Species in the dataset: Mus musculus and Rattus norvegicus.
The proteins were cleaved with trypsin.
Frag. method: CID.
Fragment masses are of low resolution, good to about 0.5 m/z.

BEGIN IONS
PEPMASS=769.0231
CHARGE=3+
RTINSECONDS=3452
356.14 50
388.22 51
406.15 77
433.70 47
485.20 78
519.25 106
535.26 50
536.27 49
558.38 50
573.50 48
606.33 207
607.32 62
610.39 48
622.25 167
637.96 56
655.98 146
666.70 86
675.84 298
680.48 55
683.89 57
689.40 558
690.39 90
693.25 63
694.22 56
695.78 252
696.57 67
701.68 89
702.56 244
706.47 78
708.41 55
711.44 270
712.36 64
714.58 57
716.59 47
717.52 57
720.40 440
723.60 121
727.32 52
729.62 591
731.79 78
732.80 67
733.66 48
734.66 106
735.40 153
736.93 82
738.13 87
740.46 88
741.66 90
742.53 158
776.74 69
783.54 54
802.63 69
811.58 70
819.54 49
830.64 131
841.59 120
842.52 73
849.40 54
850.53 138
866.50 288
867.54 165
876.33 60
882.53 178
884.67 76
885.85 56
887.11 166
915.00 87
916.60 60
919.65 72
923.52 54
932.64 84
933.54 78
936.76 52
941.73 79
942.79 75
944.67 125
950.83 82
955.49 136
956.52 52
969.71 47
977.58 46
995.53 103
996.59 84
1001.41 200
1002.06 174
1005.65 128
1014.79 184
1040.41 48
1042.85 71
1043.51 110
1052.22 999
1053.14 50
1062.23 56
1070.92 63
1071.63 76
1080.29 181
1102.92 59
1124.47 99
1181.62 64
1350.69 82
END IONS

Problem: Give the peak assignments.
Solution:
  406.15 y3
  519.25 y4
  606.33 y5
  866.50 y7
  995.53 y8
  1124.47 y9
  1350.69 y11
  675.84 y11 2+
  830.64 y14 2+
  887.11 y15 2+
  944.67 y16 2+
  1001.41 y17 2+
  1052.22 y18 2+
  955.49 b9
  1181.62 b11
  655.98 b12 2+
  720.40 b13 2+
  850.53 b15 2+
  950.83 b17 2+
  1014.79 b18 2+
  1080.29 b19 2+
  388.22 y3-H2O
  977.58 y8-H2O
  841.59 b15-H2O 2+
  1005.65 b18-H2O 2+
  711.44 y12 2+ or b13-H2O 2+
  735.40 y6-H2O or y19 3+
  607.32 y5 M+1
  867.54 y7 M+1
  956.52 b9 M+1

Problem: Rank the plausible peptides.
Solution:
#1 TTTNDLTHAPEEEIM[+15.9949]SLQMK (prob. 0.90)
#2 TTTNDLTHAPEEEIMSLQM[+15.9949]K (prob. 0.10)
Positional isomers that this scan does not fully resolve.

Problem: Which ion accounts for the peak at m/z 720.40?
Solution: Ion b13 2+ is the peak at m/z 720.40: the first 13 residues (TTTNDLTHAPEEE), charge 2+.

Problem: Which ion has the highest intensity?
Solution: Assignment for m/z 1052.22: y18 2+, i.e. the last 18 residues (TNDLTHAPEEEIMSLQMK), charge 2+.

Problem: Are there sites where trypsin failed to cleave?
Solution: Count: 0.